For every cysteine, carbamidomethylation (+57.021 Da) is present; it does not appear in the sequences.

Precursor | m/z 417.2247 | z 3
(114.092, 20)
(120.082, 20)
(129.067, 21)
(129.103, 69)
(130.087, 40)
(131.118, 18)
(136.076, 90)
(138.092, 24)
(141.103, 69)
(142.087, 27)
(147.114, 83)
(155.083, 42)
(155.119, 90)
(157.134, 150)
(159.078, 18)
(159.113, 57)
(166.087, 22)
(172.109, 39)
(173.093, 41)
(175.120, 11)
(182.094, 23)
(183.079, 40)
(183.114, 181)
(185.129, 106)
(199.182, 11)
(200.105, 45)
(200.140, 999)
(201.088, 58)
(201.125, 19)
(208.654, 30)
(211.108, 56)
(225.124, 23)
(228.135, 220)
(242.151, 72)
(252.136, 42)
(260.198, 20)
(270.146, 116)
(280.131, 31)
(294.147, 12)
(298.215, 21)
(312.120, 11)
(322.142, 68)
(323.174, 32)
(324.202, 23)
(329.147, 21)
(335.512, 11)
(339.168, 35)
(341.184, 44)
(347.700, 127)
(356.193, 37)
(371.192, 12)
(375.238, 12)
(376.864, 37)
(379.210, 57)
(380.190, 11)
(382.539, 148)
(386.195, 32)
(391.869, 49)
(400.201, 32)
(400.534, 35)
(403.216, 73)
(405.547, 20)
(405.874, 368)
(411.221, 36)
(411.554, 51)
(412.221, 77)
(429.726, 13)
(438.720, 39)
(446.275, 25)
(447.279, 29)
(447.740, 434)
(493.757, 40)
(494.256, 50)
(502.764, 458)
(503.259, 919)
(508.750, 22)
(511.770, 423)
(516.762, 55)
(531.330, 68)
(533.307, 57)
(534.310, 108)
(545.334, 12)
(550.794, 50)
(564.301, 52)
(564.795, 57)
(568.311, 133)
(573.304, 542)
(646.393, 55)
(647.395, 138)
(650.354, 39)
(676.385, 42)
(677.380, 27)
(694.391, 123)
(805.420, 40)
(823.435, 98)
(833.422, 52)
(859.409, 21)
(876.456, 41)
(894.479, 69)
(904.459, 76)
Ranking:
1. NLQAEYDRLK	0.99
Modified residues: none
Explained intensity: 59%
Source protein: Dystrophin (DMD, P11532)
Location: 3519-3528
Organism: Homo sapiens
Assigned peaks: 147.114 y1, 260.198 y2, 208.654 y3 2+, 531.330 y4, 694.391 y5, 347.700 y5 2+, 823.435 y6, 412.221 y6 2+, 894.479 y7, 447.740 y7 2+, 511.770 y8 2+, 568.311 y9 2+, 379.210 y9 3+, 228.135 b2, 356.193 b3, 129.103 y1-H2O, 130.087 y1-NH3, 676.385 y5-H2O, 805.420 y6-H2O, 403.216 y6-H2O 2+, 876.456 y7-H2O, 502.764 y8-H2O 2+, 503.259 y8-NH3 2+, 211.108 b2-NH3, 339.168 b3-NH3, 200.140 a2, 411.221 precursor-H2O 3+, 411.554 precursor-NH3 3+, 172.109 QA-CO internal, 173.093 AE-CO internal, 183.079 AE-H2O internal, 200.105 QA internal, 201.088 AE internal, 242.151 LQ internal, 329.147 QAE internal, 136.076 imm. Y

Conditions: Organism of origin: Homo sapiens. Protease used: trypsin. MS2 fragmentation method: HCD.